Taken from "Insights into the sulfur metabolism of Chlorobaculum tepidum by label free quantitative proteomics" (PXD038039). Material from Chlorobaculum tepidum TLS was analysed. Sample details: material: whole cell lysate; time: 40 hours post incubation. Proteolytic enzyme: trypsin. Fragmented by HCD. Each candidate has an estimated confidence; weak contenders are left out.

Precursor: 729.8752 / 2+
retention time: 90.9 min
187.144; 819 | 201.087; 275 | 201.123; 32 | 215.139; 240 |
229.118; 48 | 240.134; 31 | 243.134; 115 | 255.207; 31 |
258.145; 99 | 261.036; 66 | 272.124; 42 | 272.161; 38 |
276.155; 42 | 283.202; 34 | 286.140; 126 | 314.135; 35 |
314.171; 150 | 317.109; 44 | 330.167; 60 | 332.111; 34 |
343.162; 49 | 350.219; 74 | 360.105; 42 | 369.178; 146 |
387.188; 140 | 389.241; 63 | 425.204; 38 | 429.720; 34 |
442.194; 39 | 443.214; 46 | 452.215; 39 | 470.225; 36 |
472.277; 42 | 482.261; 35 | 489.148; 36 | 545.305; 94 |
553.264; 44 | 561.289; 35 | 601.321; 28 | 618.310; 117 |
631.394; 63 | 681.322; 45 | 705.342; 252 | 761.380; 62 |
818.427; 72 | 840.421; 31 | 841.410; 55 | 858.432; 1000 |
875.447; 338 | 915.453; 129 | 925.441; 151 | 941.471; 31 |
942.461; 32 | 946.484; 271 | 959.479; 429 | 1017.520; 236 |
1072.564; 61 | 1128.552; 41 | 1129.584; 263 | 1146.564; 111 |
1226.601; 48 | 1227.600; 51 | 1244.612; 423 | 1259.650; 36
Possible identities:
* TIDGLTPSEQLER (99%)
Modified residues: none | Calculated mass: 1457.7362 Da | Share of listed intensity explained: 58% | Backbone bonds with an ion: 7 of 12 | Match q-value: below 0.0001 | Protein's organism: Chlorobaculum tepidum | Measured neutral mass: 1457.736 Da | Stretches of unproven order: T1-I2, S8-E9, Q10-R13
Peaks accounted for: a2 at 187.144; int. ID-CO at 201.123; b2 at 215.139; int. ID at 229.118; int. LE at 243.134; int. GLT at 272.161; int. IDG at 286.140; int. PSE at 314.135; b3 at 330.167; b4-H2O at 369.178; b4 at 387.188; y7^2+ at 429.720; int. PSEQ at 442.194; b5-H2O at 482.261; y4 at 545.305; b6 at 601.321; y6 at 761.380; y7-H2O at 840.421; y7-NH3 at 841.410; y7 at 858.432; y8-H2O at 941.471; y8-NH3 at 942.461; y8 at 959.479; y9 at 1072.564; y10 at 1129.584; y11-H2O at 1226.601; y11-H2O iso1 at 1227.600; y11 at 1244.612
Likely also present: AELEAAGLSGGDLEK, 2+, precursor 730.37. Ions: b2 at 201.087; y2 at 276.155; b3 at 314.171; y3 at 389.241; b4 at 443.214; y5 at 561.289; y6 at 618.310; y7 at 705.342; y8 at 818.427; y9 at 875.447; y10 at 946.484; y11 at 1017.520; y12 at 1146.564; y13 at 1259.650